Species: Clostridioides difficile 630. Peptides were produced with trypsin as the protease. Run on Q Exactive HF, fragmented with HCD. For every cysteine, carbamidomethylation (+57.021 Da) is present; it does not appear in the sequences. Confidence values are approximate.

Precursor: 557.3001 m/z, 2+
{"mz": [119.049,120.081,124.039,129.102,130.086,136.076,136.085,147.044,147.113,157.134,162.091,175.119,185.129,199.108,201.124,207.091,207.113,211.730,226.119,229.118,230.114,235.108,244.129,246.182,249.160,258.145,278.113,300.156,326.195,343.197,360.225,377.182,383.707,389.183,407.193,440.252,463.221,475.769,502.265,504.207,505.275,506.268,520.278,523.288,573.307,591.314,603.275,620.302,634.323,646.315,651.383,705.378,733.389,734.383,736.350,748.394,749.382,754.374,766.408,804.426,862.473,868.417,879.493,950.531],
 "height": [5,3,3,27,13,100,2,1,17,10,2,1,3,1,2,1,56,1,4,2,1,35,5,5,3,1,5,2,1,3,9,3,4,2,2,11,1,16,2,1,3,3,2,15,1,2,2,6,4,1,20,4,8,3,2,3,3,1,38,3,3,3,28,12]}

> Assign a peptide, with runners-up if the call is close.
YAIDKYNVK (very strong, 99%)

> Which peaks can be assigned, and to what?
{"129.102": "y1-H2O", "130.086": "y1-NH3", "136.076": "imm. Y", "147.113": "y1", "157.134": "int(AI-CO)", "185.129": "int(AI)", "201.124": "int(ID-CO)", "207.113": "a2", "229.118": "int(ID)", "235.108": "b2", "244.129": "int(DK)", "246.182": "y2", "278.113": "int(YN)", "300.156": "int(AID)", "326.195": "y5²⁺", "343.197": "y3-NH3", "360.225": "y3", "377.182": "int(YNV)", "383.707": "y6²⁺", "407.193": "int(DKY)", "440.252": "y7²⁺", "463.221": "b4", "475.769": "y8²⁺", "505.275": "y4-H2O", "520.278": "int(IDKY)", "523.288": "y4", "573.307": "b5-H2O", "591.314": "b5", "651.383": "y5", "748.394": "y6-H2O", "749.382": "y6-NH3", "754.374": "b6", "766.408": "y6", "862.473": "y7-NH3", "868.417": "b7", "879.493": "y7", "950.531": "y8"}